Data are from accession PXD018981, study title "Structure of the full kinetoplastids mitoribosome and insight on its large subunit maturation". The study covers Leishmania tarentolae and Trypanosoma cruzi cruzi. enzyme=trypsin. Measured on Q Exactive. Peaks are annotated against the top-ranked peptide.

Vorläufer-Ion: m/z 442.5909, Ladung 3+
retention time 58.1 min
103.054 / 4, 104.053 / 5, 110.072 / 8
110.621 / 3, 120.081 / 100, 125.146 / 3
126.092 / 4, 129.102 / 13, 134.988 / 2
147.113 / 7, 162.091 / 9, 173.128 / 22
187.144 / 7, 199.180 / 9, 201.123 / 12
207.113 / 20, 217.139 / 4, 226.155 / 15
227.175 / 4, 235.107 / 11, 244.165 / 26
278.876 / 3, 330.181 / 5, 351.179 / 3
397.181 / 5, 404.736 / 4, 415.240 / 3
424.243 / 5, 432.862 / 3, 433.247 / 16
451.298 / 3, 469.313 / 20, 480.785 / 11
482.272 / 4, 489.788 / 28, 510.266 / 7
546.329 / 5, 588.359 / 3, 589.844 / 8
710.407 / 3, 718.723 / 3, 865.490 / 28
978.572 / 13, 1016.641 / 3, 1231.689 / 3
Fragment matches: y1 +K at 147.113 | y2 +P at 244.165 | y4 +PK at 469.313 | y7++ +TTH at 404.736 | y8 +G at 865.490 | y8++ at 433.247 | y9 +L at 978.572 | y9++ at 489.788 | y10++ +I at 546.329 | y11++ +S at 589.844 | b2 +FS at 235.107 | y1-H2O at 129.102 | y2-H2O at 226.155 | y4-H2O at 451.298 | y8-H2O++ at 424.243 | y9-H2O++ at 480.785 | b3-H2O at 330.181 | a2 at 207.113 | int(SI-CO) at 173.128 | int(IL-CO) at 199.180 | int(SI) at 201.123 | int(IL) at 227.175 | int(GTTH) at 397.181 | imm(H) at 110.072 | imm(F) at 120.081
Peptide: FSILGTTHPKPK, probability 0.99
Modifications: none
Monoisotopic mass: 1324.7503 Da
Bond coverage: 8 of 11
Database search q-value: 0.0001
Stretches of unproven order: T6-H8, P9-K10